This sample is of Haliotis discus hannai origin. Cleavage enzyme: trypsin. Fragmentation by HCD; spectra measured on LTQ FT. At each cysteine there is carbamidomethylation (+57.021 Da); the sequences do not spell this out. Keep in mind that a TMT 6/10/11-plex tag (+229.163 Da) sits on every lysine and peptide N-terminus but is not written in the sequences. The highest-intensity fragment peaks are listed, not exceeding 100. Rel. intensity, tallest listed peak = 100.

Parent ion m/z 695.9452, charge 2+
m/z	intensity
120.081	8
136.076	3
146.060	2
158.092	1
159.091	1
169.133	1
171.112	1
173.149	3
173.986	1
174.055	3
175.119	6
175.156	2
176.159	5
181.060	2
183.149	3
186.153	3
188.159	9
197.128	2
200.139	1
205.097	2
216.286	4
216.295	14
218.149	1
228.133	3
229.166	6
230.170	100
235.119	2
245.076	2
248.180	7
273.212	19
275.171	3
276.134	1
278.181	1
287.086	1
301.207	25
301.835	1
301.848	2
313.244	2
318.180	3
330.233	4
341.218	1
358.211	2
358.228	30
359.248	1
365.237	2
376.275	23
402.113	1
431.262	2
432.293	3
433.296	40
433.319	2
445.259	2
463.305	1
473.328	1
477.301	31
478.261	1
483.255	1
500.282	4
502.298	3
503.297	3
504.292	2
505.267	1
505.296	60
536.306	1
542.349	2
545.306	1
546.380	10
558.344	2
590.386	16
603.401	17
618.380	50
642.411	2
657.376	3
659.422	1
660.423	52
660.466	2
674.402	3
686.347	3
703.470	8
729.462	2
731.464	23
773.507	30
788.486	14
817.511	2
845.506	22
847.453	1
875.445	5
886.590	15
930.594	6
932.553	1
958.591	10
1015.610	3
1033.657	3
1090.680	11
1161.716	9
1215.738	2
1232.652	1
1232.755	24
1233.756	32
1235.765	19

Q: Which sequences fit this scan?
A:
1) AGFLLGGIGK, firm, 99%

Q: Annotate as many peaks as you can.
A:
  376.28 y1
  433.30 y2
  546.38 y3
  603.40 y4
  660.42 y5
  773.51 y6
  886.59 y7
  1033.66 y8
  1090.68 y9
  301.21 b1
  358.23 b2
  505.30 b3
  618.38 b4
  731.46 b5
  788.49 b6
  845.51 b7
  958.59 b8
  1015.61 b9
  359.25 y1-NH3
  273.21 a1
  330.23 a2
  477.30 a3
  590.39 a4
  703.47 a5
  817.51 a7
  930.59 a8
  171.11 internal LG
  205.10 internal GF
  228.13 internal LGG
  318.18 internal GFL
  341.22 internal LLGG
  431.26 internal GFLL
  120.08 imm(F)
  230.17 intact tag

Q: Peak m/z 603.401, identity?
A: m/z 603.401, ion y4, the last 4 residues (GIGK), charge 1+.

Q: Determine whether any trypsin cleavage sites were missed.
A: None present.

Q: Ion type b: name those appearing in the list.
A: b1, b2, b3, b4, b5, b6, b7, b8 and b9.

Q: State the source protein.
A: Hemocyanin type 1 (A0A7R6RYX0), residues 747 to 756.